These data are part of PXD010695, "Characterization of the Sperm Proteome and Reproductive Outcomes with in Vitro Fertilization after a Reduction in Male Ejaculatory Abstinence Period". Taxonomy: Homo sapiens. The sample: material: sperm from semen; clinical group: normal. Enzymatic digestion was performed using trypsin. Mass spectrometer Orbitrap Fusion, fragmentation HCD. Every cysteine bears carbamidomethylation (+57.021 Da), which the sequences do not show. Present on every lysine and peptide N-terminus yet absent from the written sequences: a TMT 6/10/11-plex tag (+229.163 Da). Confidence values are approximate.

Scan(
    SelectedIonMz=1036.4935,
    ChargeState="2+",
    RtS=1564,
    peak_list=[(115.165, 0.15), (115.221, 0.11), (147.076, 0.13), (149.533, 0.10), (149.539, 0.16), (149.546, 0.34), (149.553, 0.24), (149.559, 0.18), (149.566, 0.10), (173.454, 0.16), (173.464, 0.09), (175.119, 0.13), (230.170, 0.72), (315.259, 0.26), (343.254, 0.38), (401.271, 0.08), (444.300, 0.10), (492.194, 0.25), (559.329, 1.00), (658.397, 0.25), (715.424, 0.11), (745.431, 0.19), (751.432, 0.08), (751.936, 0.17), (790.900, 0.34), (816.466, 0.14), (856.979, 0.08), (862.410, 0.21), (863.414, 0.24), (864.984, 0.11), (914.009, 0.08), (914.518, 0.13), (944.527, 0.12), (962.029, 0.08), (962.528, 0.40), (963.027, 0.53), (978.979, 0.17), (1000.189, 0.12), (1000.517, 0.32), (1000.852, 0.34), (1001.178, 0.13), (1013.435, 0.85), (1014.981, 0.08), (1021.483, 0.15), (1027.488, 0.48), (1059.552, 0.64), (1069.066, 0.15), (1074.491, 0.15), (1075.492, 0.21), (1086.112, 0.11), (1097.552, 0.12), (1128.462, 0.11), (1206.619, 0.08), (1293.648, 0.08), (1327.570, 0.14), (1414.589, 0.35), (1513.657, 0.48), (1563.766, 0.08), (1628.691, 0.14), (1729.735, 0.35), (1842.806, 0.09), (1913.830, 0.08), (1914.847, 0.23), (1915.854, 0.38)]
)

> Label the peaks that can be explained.
492.194 y5 | 1013.435 y9 | 1128.462 y10 +D | 1414.589 y13 +SAQ | 1513.657 y14 +V | 1628.691 y15 +D | 1729.735 y16 +T | 343.254 b1 +L | 444.300 b2 +T | 559.329 b3 +D | 658.397 b4 +V | 745.431 b5 +S | 816.466 b6 +A | 944.527 b7 +Q | 1059.552 b8 +D | 1206.619 b9 +F | 1293.648 b10 +S | 790.900 b12^2+ +MR | 1563.766 b12-NH3 | 315.259 a1 | 1027.488 parent-H2O^2+ | 230.170 intact tag

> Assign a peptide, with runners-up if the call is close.
LTDVSAQDFSMRPSSSD (99%)

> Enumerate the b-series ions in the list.
b1, b2, b3, b4, b5, b6, b7, b8, b9, b10 and b12.